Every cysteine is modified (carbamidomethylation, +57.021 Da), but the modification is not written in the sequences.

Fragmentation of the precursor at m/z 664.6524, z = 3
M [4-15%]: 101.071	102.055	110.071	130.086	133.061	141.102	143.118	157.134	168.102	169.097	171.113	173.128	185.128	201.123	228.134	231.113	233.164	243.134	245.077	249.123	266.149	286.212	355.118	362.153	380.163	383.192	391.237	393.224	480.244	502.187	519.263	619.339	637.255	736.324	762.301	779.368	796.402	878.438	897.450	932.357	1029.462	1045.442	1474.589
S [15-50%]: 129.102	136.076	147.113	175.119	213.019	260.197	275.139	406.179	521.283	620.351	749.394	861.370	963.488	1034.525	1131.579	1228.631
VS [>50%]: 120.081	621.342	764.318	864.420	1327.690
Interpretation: CGHFYVPPAVDEVQAFR
How sure: confident
Molecular formula: C91H130N24O25S; Mass error: -0.3 ppm; Explained intensity: 58%; Cleavages seen: 13 of 16; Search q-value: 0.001; Precursor neutral mass: 1990.935 Da; Residues the ladder does not order: C1-H3, A15-F16
Identified fragments:
  101.071 imm(Q)
  102.055 imm(E)
  110.071 imm(H)
  120.081 imm(F)
  136.076 imm(Y)
  141.102 PA-CO internal
  143.118 AV-CO internal
  169.097 PA internal
  171.113 AV internal
  175.119 y1
  228.134 VQ internal
  245.077 DE internal
  266.149 PPA internal
  355.118 b3
  383.192 PAVD internal
  393.224 y3
  480.244 PPAVD internal
  502.187 b4
  521.283 y4
  620.351 y5
  736.324 a6
  749.394 y6
  764.318 b6
  861.370 b7
  864.420 y7
  963.488 y8
  1029.462 b9
  1034.525 y9
  1131.579 y10
  1228.631 y11
  1327.690 y12

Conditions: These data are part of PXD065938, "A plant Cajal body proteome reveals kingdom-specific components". The origin of the sample is Nicotiana benthamiana. Sample conditions: material: leaf; extract: streptavidin-enriched biotinylated proteins; treatment: biotin labelling; method: Q Exactive HF, top7; pooled peak list. Proteolysis was carried out with trypsin. Peaks come from MaxQuant's processed lists, in which most multiply charged fragments are given as 1+.